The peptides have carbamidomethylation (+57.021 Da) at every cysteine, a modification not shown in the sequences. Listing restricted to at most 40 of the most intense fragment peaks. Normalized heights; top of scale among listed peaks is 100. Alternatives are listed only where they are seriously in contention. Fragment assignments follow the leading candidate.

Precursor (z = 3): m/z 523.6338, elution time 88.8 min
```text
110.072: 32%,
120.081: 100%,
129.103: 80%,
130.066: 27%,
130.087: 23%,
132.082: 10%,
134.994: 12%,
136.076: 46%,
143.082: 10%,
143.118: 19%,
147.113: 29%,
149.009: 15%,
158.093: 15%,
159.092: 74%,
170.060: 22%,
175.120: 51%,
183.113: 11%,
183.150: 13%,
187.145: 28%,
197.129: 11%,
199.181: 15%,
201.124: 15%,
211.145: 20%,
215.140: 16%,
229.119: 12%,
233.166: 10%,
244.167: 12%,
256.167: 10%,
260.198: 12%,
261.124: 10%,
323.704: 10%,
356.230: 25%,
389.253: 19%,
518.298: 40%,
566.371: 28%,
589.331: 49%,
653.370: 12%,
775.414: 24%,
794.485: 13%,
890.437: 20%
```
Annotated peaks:
175.12	y1 +R
389.25	y3 +TI
518.30	y4 +E
589.33	y5 +A
775.41	y6 +W
890.44	y7 +D
356.23	b4
566.37	b6 +PL
794.49	b8 +LD
158.09	y1-NH3
183.11	b2-NH3
120.08	b3-H2O++
159.09	imm W
Plausible peptides:
- KAGVPLLDWAETIR (0.99)
PTMs: none | Precursor error: +4.7 ppm | Backbone bonds with an ion: 8 of 13 | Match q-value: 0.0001 | Taxon: Kuenenia stuttgartiensis | Precursor neutral mass: 1567.880 Da | Order taken from the database: K1-V4, P5-L6, T12-I13

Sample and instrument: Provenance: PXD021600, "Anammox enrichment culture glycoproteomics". Organisms in this study: Candidatus Kuenenia stuttgartensis and Candidatus Brocadia sapporoensis. Proteins were digested with trypsin. Instrument: Q Exactive; fragmentation: HCD.